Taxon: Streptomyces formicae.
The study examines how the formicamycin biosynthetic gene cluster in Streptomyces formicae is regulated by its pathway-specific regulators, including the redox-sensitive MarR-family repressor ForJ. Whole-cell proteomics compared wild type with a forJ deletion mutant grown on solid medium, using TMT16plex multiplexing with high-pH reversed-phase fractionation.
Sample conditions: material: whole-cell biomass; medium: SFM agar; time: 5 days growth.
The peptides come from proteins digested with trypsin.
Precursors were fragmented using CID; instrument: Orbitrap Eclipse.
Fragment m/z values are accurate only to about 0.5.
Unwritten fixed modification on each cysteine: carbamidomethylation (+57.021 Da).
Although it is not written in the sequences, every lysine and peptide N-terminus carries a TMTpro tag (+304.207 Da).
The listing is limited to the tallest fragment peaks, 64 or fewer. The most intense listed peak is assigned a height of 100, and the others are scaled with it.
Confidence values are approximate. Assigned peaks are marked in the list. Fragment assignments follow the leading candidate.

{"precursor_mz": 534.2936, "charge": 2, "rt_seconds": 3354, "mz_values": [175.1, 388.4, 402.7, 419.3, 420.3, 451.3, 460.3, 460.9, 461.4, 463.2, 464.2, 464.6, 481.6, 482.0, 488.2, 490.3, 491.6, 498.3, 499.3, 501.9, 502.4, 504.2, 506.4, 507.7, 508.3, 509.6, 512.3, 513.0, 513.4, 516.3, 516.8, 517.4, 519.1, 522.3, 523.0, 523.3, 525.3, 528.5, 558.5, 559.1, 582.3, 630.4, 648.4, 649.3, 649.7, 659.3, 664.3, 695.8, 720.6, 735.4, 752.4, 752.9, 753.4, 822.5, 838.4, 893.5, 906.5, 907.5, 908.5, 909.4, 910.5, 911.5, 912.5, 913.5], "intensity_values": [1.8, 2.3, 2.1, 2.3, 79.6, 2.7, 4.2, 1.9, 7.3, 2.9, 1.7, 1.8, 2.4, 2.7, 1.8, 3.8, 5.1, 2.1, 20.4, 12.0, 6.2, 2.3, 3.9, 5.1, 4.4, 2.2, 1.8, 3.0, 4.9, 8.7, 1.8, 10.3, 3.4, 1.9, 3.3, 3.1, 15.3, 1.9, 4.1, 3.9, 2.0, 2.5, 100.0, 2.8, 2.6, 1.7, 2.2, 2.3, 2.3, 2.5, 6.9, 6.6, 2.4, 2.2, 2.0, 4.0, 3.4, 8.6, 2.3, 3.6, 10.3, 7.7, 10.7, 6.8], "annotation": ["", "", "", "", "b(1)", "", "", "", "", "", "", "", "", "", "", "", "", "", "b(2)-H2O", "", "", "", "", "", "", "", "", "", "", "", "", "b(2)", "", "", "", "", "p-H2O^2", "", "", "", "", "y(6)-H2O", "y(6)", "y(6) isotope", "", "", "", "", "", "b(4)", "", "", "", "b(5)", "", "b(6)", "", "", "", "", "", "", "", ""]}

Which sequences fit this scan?
- DPFASAR (90%)

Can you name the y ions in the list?
y6.

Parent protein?
LacI family DNA-binding transcriptional regulator (J4032_23955, A0ABY3WR49), residues 118 to 124 (other genes whose proteins hold it: 1).

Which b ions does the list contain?
b1, b2, b4, b5 and b6.

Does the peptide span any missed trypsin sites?
Zero missed sites.